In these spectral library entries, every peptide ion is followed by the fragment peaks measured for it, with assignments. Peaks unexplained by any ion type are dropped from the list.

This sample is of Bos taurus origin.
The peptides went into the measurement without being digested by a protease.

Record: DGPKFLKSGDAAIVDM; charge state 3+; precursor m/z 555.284
```text
    104.053,90 [imm. M]
    120.080,29 [imm. F]
    150.058,385 [y1]
    215.102,64 [VD internal]
    226.154,35 [PK internal]
    247.074,67 [y2-H2O]
    260.087,30 [SGD internal]
    265.084,398 [y2]
    331.124,29 [SGDA internal]
    398.202,27 [b4]
    545.269,55 [b5]
    640.343,23 [b6-H2O]
    658.354,229 [b6]
    786.450,103 [b7]
    873.480,37 [b8]
    912.488,22 [b9-H2O]
    930.503,71 [b9]
    1027.515,54 [b10-H2O]
    1045.528,199 [b10]
    1098.557,107 [b11-H2O]
    1116.573,212 [b11]
    1159.609,331 [a12]
    1169.590,254 [b12-H2O]
    1187.602,999 [b12]
    1272.691,571 [a13]
    1282.677,87 [b13-H2O]
    1300.686,569 [b13]
    1371.760,93 [a14]
    1381.737,22 [b14-H2O]
    1399.753,141 [b14]
    1514.781,312 [b15]
```
Est. probability: 99%